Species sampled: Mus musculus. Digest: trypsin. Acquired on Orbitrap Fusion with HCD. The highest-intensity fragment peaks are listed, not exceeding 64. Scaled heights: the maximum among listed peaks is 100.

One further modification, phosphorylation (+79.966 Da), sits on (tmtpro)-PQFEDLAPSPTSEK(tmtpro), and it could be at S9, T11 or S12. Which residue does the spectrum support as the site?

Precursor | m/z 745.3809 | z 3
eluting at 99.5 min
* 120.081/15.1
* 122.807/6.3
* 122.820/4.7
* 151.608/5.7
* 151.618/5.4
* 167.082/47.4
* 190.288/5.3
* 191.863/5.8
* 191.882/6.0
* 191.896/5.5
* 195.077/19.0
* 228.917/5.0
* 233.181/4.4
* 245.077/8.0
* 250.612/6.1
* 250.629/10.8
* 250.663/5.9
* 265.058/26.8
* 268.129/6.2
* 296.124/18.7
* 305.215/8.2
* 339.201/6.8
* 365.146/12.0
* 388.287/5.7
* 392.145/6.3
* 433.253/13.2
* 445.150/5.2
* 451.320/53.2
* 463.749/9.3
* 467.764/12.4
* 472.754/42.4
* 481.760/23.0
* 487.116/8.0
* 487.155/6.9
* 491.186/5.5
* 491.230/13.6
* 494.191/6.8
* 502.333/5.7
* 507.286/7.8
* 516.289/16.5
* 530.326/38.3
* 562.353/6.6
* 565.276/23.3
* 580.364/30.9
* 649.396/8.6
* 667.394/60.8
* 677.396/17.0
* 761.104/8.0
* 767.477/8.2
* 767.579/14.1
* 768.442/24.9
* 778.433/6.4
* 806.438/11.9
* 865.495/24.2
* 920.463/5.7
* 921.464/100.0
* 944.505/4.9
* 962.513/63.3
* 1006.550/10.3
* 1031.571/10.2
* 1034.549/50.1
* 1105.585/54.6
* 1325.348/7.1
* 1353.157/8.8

What is seen for y5^2+ at 433.253, y4 at 768.442 and y5 at 865.495 fits S9 and does not fit T11. It is S9, and not S12, that fits y3 at 667.394, y4 at 768.442 and y5 at 865.495. Localized to S9: (tmtpro)-PQFEDLAPS(ph)PTSEK(tmtpro).

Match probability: 99%
Matched peaks: [(120.08, "imm F"), (245.08, "internal ED"), (265.06, "internal PS(ph)"), (305.22, "whole tag"), (392.15, "internal FED"), (433.25, "y5^2+"), (451.32, "y1"), (467.76, "y6-98^2+"), (502.33, "a2"), (516.29, "y7-98^2+"), (530.33, "b2"), (562.35, "y2-18"), (565.28, "y7^2+"), (580.36, "y2"), (649.40, "a3"), (667.39, "y3"), (677.40, "b3"), (768.44, "y4"), (806.44, "b4"), (865.50, "y5"), (921.46, "b5"), (1006.55, "a6"), (1031.57, "y7-98"), (1034.55, "b6"), (1105.59, "b7")]